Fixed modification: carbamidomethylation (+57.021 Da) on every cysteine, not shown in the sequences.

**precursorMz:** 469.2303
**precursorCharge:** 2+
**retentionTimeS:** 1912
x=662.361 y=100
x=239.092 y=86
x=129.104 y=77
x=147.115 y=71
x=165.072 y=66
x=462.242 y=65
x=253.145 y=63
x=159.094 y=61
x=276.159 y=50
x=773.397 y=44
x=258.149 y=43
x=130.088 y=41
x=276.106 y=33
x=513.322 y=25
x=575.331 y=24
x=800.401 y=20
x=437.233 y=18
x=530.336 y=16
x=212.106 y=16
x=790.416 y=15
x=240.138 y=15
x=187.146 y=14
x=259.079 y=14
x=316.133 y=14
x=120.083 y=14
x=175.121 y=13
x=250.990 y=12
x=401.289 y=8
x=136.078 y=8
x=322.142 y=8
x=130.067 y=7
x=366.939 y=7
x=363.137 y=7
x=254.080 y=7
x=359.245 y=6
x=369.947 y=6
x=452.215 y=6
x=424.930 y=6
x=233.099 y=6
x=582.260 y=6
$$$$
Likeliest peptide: M[Oxidation]QSLWEK, probability 99%
Formula: C41H64N10O13S | Calculated mass: 936.4375 Da | Precursor error: +9.1 ppm | Matched intensity: 62% | Cleavages seen: 6 of 6 | Observed mass: 936.446 Da
Fragment ions: 147.115 is y(1), 276.159 is y(2), 462.242 is y(3), 575.331 is y(4), 662.361 is y(5), 790.416 is y(6), 276.106 is b(2), 363.137 is b(3), 129.104 is y(1)-H2O, 130.088 is y(1)-NH3, 258.149 is y(2)-H2O, 773.397 is y(6)-NH3, 212.106 is b(2)-CH4SO, 259.079 is b(2)-NH3, 437.233 is parent-CH4SO++, 316.133 is int. WE, 159.094 is imm(W)

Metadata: Species: Homo sapiens. Digestion of the proteins employed trypsin. Tandem mass spectra were obtained by HCD.